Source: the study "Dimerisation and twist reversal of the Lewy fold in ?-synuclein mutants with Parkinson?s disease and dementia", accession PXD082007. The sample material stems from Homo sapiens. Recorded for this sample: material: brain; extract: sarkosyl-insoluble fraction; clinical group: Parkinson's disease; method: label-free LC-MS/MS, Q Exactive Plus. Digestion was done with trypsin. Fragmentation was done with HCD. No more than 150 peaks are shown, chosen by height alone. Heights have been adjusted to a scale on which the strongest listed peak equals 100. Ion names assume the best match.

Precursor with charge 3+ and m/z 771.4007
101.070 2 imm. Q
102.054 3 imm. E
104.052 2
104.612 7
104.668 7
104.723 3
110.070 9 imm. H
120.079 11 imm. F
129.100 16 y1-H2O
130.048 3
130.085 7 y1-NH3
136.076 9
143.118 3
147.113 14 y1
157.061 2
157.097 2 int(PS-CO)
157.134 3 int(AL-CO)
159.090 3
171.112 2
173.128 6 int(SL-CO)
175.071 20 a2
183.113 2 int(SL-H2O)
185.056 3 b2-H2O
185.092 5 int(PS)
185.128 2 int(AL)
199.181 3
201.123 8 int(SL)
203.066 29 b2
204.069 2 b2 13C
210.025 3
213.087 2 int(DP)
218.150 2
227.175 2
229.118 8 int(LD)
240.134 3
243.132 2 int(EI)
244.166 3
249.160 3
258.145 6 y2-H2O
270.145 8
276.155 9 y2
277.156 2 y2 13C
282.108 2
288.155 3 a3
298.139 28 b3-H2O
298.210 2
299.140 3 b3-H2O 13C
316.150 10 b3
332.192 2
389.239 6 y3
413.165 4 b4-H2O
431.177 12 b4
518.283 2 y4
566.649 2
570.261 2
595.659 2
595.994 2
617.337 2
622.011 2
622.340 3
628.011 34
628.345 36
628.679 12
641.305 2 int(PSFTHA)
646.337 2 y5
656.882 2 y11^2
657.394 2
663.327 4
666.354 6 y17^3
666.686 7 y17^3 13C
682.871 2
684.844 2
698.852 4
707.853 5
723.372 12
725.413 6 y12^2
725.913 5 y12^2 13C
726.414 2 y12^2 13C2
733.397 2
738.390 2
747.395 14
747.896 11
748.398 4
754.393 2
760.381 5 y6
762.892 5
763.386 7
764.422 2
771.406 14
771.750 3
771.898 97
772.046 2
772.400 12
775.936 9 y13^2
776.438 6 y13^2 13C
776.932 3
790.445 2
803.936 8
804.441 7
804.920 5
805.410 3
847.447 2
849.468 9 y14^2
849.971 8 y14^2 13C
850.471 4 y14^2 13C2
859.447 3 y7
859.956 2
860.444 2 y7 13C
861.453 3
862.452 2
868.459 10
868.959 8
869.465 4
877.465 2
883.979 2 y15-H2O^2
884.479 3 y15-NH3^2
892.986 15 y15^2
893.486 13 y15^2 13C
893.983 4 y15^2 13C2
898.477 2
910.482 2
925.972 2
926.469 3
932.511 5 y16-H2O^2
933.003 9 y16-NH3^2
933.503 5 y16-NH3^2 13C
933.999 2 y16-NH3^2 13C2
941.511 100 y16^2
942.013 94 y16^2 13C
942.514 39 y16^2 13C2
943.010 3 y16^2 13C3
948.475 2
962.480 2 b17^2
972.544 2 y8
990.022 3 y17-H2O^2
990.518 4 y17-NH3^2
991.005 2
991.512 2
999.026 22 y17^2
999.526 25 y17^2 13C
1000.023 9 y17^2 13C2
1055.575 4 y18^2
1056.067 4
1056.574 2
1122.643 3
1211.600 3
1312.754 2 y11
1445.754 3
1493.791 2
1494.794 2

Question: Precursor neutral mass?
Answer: Take the m/z, subtract 1.00728, multiply what remains by 3, and you get 2311.180 Da.

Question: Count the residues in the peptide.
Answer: Peptide length = 20 residues.

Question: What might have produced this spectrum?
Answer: {"DSLDPSFTHALRLVNQEIEK": 0.99}